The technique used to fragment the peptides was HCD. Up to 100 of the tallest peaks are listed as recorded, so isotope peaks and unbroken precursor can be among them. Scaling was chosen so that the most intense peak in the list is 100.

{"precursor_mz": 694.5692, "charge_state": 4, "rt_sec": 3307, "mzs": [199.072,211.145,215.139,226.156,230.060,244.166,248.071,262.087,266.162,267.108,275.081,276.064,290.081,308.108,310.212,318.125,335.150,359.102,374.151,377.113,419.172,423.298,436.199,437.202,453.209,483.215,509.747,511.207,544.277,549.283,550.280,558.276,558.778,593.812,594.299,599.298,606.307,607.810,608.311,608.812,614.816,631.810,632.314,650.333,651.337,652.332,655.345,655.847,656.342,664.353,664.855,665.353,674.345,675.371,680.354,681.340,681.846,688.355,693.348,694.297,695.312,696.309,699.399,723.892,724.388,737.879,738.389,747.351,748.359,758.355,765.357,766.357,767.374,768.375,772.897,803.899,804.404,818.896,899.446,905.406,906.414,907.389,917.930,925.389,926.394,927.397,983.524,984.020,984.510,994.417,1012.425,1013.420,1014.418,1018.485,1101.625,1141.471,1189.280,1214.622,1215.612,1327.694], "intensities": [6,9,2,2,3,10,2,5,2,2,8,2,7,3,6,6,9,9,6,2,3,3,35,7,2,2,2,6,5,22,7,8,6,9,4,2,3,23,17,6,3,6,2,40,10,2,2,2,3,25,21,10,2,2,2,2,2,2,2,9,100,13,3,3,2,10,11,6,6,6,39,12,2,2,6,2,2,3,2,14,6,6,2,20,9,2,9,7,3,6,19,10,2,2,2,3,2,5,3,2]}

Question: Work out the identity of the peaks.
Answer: 650.33 y5; 765.36 y6; 436.20 y3; 664.35 b11(2+); 607.81 b10(2+); 549.28 y4; 664.86 b11(2+) 13C; 925.39 y7; 1012.43 y8; 608.31 b10(2+) 13C; 905.41 b7; 766.36 y6 13C; 651.34 y5 13C; 665.35 b11(2+) 13C2; 737.88 b12(2+); 1013.42 y8 13C; 211.15 PL internal; 926.39 y7 13C; 335.15 y2; 359.10 C(+57.02)ES-H2O internal; 558.28 b9(2+); 275.08 b2; 290.08 C(+57.02)E internal; 437.20 y3 13C; 747.35 y6-H2O; 558.78 b9(2+) 13C; 374.15 b3; 310.21 PLV internal; 748.36 y6-H2O 13C; 318.13 y2-NH3; 511.21 b4; 994.42 y8-H2O; 758.36 b6-H2O; 907.39 y7-H2O; 906.41 b7 13C; 608.81 b10(2+) 13C2; 262.09 TC(+57.02) internal; 1214.62 b10; 230.06 SC(+57.02)-H2O internal; 308.11 FC(+57.02) internal; 423.30 PLVL internal; 419.17 y3-NH3; 1141.47 y9; 1327.69 b11; 927.40 y7 13C2; 377.11 C(+57.02)ES internal; 483.22 a4; 267.11 HE internal; 599.30 b10-NH3(2+); 248.07 SC(+57.02) internal; 453.21 b7(2+); 215.14 TL internal; 655.85 b11-NH3(2+); 1014.42 y8 13C2; 266.16 HK internal; 276.06 C(+57.02)D internal; 655.35 b11-H2O(2+)

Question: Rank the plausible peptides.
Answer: C(+57.02)NVHKHEPLVLFC(+57.02)ESC(+57.02)DTLTC(+57.02)R
Conf.: almost certain, 98%